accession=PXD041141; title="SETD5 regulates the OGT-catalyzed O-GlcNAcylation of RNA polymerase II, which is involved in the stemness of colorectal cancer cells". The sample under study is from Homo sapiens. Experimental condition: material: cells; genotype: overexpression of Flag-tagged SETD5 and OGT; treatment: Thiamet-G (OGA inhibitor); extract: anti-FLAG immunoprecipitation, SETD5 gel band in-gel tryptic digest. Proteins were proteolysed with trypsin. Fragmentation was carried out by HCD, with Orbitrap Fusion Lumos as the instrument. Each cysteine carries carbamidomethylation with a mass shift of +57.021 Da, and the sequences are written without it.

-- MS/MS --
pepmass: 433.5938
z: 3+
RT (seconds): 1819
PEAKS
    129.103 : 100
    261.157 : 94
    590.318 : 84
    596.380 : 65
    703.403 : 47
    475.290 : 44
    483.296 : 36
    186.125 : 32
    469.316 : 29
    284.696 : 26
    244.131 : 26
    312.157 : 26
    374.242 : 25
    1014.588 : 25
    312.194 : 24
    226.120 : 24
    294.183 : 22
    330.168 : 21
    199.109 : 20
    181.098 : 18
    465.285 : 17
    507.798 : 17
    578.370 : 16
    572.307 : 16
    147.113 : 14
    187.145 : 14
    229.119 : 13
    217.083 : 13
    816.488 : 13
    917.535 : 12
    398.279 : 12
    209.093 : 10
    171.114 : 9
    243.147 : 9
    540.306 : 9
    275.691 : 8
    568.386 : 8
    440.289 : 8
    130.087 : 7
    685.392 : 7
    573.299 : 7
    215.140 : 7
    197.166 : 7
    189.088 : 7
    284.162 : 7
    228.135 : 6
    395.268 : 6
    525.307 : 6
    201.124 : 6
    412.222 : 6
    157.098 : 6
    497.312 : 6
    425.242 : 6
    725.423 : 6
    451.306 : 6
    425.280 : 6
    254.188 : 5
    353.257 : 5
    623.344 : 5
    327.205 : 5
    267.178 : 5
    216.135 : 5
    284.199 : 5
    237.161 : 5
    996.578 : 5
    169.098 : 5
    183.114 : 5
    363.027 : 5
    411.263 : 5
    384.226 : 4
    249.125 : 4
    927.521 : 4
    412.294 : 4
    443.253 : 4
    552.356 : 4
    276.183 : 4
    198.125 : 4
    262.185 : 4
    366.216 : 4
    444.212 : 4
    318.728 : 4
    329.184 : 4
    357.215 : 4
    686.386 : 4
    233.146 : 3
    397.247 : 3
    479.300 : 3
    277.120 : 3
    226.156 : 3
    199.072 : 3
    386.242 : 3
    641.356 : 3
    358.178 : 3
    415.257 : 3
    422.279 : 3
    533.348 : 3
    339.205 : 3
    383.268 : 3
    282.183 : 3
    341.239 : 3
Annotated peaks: 147.113 [y1 +K] | 261.157 [y2 +N] | 374.242 [y3 +I] | 475.290 [y4 +T] | 590.318 [y5 +D] | 703.403 [y6 +L] | 816.488 [y7 +I] | 917.535 [y8 +T] | 1014.588 [y9 +P] | 507.798 [y9(2+)] | 157.098 [b2 +VG] | 483.296 [b5 +KPT] | 596.380 [b6 +I] | 130.087 [y1-NH3] | 243.147 [y2-H2O] | 244.131 [y2-NH3] | 357.215 [y3-NH3] | 572.307 [y5-H2O] | 685.392 [y6-H2O] | 996.578 [y9-H2O] | 183.114 [b4-NH3(2+)] | 465.285 [b5-H2O] | 233.146 [b5-H2O(2+)] | 578.370 [b6-H2O] | 129.103 [a2] | 568.386 [a6] | 171.114 [int. PT-CO] | 181.098 [int. PT-H2O] | 186.125 [int. GK] | 187.145 [int. TI-CO] | 189.088 [int. DT-CO] | 199.072 [int. DT-H2O] | 199.109 [int. PT] | 201.124 [int. LD-CO] | 215.140 [int. TI] | 217.083 [int. DT] | 226.156 [int. KP] | 228.135 [int. IN] | 229.119 [int. LD] | 294.183 [int. PTI-H2O] | 312.157 [int. LDT-H2O] | 312.194 [int. PTI] | 327.205 [int. KPT] | 329.184 [int. TIN] | 330.168 [int. LDT] | 384.226 [int. GKPT] | 425.280 [int. PTIL] | 440.289 [int. KPTI] | 443.253 [int. TILD] | 444.212 [int. DTIN] | 540.306 [int. PTILD] | 641.356 [int. PTILDT]
Top hit: VGKPTILDTINK, 0.99
Modifications: none
Elemental formula: C58H103N15O18
Share of listed intensity explained: 77%
Protein: Histone-lysine N-methyltransferase SETD5 (SETD5, Q9C0A6)
Location: 244-255
Observed mass: 1297.760 Da
Residues whose order the peaks leave open: V1-G2